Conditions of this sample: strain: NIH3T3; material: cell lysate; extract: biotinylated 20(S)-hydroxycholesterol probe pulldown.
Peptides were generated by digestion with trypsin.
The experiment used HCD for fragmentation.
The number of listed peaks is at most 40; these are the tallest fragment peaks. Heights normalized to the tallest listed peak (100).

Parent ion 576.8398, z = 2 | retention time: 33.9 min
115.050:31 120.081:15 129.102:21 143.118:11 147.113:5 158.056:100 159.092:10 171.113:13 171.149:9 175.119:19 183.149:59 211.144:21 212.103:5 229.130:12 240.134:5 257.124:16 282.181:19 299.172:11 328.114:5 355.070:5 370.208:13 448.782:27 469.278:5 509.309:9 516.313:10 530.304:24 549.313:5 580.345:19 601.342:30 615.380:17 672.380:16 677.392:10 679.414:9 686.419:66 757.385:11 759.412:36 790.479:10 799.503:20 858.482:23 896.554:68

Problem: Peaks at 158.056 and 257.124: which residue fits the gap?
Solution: The peaks are 99.068 apart, matching valine (V) with residue mass 99.068.

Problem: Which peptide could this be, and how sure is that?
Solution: [+43.0058]-NVPIAVQAVAK
Estimated confidence: fairly high

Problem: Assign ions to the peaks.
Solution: 129.102 is y1-H2O, 143.118 is AV-CO internal, 147.113 is y1, 158.056 is b1, 171.113 is AV internal, 183.149 is PI-CO internal, 211.144 is PI internal, 229.130 is a2, 257.124 is b2, 282.181 is PIA internal, 299.172 is AVQ internal, 370.208 is AVQA internal, 448.782 is y9²⁺, 509.309 is PIAVQ internal, 516.313 is y5, 580.345 is PIAVQA internal, 615.380 is y6, 686.419 is y7, 799.503 is y8, 896.554 is y9

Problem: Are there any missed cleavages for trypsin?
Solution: Zero.

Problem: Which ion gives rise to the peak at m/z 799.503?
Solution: The m/z 799.503 peak is y8, meaning the last 8 residues (IAVQAVAK), charge 1+.